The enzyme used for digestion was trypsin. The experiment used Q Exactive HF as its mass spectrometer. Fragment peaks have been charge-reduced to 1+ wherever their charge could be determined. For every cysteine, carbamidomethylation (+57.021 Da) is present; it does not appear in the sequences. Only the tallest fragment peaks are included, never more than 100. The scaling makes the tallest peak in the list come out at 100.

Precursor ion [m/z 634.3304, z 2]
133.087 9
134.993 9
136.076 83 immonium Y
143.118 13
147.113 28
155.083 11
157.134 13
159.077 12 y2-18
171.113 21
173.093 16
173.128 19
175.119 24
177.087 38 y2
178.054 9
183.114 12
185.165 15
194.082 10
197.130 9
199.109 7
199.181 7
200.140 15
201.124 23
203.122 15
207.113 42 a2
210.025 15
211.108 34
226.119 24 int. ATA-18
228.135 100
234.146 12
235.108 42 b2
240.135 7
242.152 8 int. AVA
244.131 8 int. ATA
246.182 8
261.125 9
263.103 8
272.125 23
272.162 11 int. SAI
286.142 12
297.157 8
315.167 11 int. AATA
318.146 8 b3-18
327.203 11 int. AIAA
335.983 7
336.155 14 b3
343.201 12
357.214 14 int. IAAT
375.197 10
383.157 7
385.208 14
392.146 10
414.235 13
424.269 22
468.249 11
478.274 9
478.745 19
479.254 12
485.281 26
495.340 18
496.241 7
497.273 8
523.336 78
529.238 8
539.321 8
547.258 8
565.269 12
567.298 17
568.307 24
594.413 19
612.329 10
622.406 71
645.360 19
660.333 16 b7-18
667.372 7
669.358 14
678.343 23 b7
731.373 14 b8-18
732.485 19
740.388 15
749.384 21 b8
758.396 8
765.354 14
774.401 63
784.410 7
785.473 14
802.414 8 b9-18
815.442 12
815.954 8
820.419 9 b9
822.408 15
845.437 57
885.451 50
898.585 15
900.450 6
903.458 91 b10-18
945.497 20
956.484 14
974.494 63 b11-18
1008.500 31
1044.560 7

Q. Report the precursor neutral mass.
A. Neutral mass: 1266.646 Da; formula: (m/z − 1.00728) × 2.

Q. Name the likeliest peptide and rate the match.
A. YATASAIAATAVAS (prob. 99%)

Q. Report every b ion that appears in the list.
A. b2, b3, b7, b8 and b9.

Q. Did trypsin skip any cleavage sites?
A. None were missed.

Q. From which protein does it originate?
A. Large ribosomal subunit protein uL4A (RPL4A, P10664, Saccharomyces cerevisiae), residues 120 to 133 (not unique: other genes encoding it, 1).